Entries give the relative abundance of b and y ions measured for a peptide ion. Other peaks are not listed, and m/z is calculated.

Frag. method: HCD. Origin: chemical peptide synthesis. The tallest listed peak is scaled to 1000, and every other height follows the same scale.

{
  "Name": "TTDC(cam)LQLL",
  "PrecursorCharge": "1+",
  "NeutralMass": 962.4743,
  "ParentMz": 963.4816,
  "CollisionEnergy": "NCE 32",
  "ms2": [[132.102, 280, "y1"], [203.103, 440, "b2"], [245.186, 60, "y2"], [318.130, 540, "b3"], [373.245, 100, "y3"], [478.160, 1000, "b4"], [591.244, 750, "b5"], [719.303, 370, "b6"], [832.387, 110, "b7"]]
}

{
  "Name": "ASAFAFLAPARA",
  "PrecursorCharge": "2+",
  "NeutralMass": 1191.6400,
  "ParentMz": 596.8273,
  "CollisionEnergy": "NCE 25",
  "ms2": [[159.076, 30, "b2"], [230.114, 80, "b3"], [246.156, 10, "y2"], [373.221, 30, "y7 2+"], [377.182, 220, "b4"], [414.246, 800, "y4"], [448.219, 250, "b5"], [482.274, 50, "y9 2+"], [485.283, 980, "y5"], [517.793, 20, "y10 2+"], [561.309, 50, "y11 2+"], [595.287, 160, "b6"], [598.367, 810, "y6"], [708.372, 140, "b7"], [745.436, 1000, "y7"], [779.409, 70, "b8"], [816.473, 630, "y8"], [963.541, 150, "y9"], [1034.578, 50, "y10"]]
}

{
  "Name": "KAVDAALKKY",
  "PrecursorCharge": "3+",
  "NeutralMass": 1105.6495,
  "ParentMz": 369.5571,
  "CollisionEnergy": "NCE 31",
  "ms2": [[182.081, 370, "y1"], [200.139, 65, "b2"], [276.181, 217, "y4 2+"], [299.208, 130, "b3"], [310.176, 1000, "y2"], [311.700, 261, "y5 2+"], [347.218, 456, "y6 2+"], [404.732, 261, "y7 2+"], [414.235, 413, "b4"], [438.271, 674, "y3"], [454.266, 239, "y8 2+"], [485.272, 370, "b5"], [489.785, 348, "y9 2+"], [551.355, 370, "y4"], [556.309, 152, "b6"], [622.392, 196, "y5"], [669.393, 43, "b7"], [693.429, 152, "y6"], [797.488, 43, "b8"], [808.456, 391, "y7"]]
}

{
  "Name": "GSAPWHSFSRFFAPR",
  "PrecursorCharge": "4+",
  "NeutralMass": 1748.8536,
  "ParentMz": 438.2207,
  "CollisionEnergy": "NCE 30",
  "ms2": [[145.061, 110, "b2"], [175.119, 50, "y1"], [272.172, 30, "y2"], [343.209, 10, "y3"], [417.884, 110, "y10 3+"], [440.743, 50, "y7 2+"], [479.911, 100, "y11 3+"], [490.277, 30, "y4"], [512.262, 400, "y12 3+"], [514.277, 150, "y8 2+"], [535.941, 100, "y13 3+"], [557.793, 520, "y9 2+"], [626.323, 1000, "y10 2+"], [637.346, 40, "y5"], [719.362, 460, "y11 2+"], [767.889, 60, "y12 2+"]]
}

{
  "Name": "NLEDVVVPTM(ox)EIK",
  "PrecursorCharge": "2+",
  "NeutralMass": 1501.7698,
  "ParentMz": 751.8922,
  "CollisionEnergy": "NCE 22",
  "ms2": [[147.113, 30, "y1"], [228.134, 320, "b2"], [260.197, 10, "y2"], [357.177, 150, "b3"], [472.204, 250, "b4"], [571.272, 390, "b5"], [637.323, 10, "y5"], [638.329, 30, "y11 2+"], [670.341, 380, "b6"], [694.871, 10, "y12 2+"], [734.375, 1000, "y6"], [769.409, 260, "b7"], [833.444, 590, "y7"], [932.512, 610, "y8"], [1031.581, 110, "y9"], [1146.608, 220, "y10"], [1275.650, 180, "y11"], [1356.672, 10, "b12"]]
}

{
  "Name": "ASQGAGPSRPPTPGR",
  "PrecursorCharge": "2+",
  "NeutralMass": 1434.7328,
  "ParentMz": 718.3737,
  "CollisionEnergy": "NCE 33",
  "ms2": [[175.119, 320, "y1"], [329.193, 290, "y3"], [344.156, 140, "b4"], [482.770, 80, "y9 2+"], [511.281, 80, "y10 2+"], [575.310, 50, "y12 2+"], [624.346, 1000, "y6"], [639.339, 70, "y13 2+"], [682.855, 90, "y14 2+"], [812.401, 640, "b9"], [1107.554, 190, "b12"], [1149.612, 50, "y12"], [1261.628, 260, "b14"]]
}

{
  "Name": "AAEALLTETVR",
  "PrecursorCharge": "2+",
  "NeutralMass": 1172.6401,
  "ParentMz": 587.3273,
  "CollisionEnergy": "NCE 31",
  "ms2": [[143.081, 400, "b2"], [175.119, 80, "y1"], [272.124, 440, "b3"], [274.187, 20, "y2"], [343.161, 360, "b4"], [375.235, 120, "y3"], [456.245, 190, "b5"], [504.278, 180, "y4"], [569.329, 30, "b6"], [605.325, 880, "y5"], [718.409, 1000, "y6"], [831.493, 600, "y7"], [902.531, 430, "y8"], [1031.573, 160, "y9"]]
}

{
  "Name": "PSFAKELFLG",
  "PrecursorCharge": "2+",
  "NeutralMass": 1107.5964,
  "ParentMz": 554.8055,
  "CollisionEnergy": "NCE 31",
  "ms2": [[185.092, 650, "b2"], [189.123, 710, "y2"], [330.671, 30, "b6 2+"], [332.160, 210, "b3"], [336.192, 80, "y3"], [387.213, 170, "b7 2+"], [403.198, 280, "b4"], [460.747, 360, "b8 2+"], [517.289, 120, "b9 2+"], [531.293, 180, "b5"], [660.335, 220, "b6"], [706.413, 120, "y6"], [773.419, 430, "b7"], [777.451, 160, "y7"], [920.488, 1000, "b8"], [924.519, 190, "y8"], [1011.551, 350, "y9"]]
}

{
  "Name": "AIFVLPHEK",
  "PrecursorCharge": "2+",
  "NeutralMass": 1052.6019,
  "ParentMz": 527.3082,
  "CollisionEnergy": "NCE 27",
  "ms2": [[147.113, 30, "y1"], [185.128, 460, "b2"], [276.155, 40, "y2"], [312.179, 20, "y5 2+"], [332.197, 320, "b3"], [413.214, 70, "y3"], [431.265, 210, "b4"], [435.248, 730, "y7 2+"], [491.790, 70, "y8 2+"], [510.267, 730, "y4"], [544.349, 40, "b5"], [623.351, 520, "y5"], [722.420, 460, "y6"], [869.488, 1000, "y7"], [907.504, 10, "b8"]]
}

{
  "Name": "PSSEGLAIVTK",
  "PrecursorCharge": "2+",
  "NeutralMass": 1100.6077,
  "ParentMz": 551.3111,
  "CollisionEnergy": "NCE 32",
  "ms2": [[147.113, 260, "y1"], [185.092, 650, "b2"], [248.160, 540, "y2"], [272.124, 110, "b3"], [347.229, 340, "y3"], [401.167, 170, "b4"], [460.313, 180, "y4"], [531.350, 240, "y5"], [642.309, 270, "b7"], [644.434, 110, "y6"], [701.456, 500, "y7"], [755.393, 200, "b8"], [830.498, 210, "y8"], [854.462, 80, "b9"], [917.530, 880, "y9"], [955.509, 20, "b10"], [1004.562, 1000, "y10"]]
}

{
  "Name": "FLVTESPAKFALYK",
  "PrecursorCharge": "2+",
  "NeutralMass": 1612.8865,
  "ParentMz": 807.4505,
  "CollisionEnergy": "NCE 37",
  "ms2": [[147.113, 160, "y1"], [261.160, 1000, "b2"], [310.176, 250, "y2"], [360.228, 100, "b3"], [423.260, 50, "y3"], [461.276, 30, "b4"], [469.279, 110, "y8 2+"], [494.297, 110, "y4"], [512.795, 70, "y9 2+"], [627.840, 70, "y11 2+"], [641.366, 210, "y5"], [677.374, 50, "y12 2+"], [769.461, 100, "y6"], [840.498, 70, "y7"], [937.551, 340, "y8"], [1024.583, 210, "y9"], [1120.604, 20, "b10"], [1153.625, 80, "y10"], [1191.641, 30, "b11"], [1254.673, 200, "y11"], [1353.741, 80, "y12"]]
}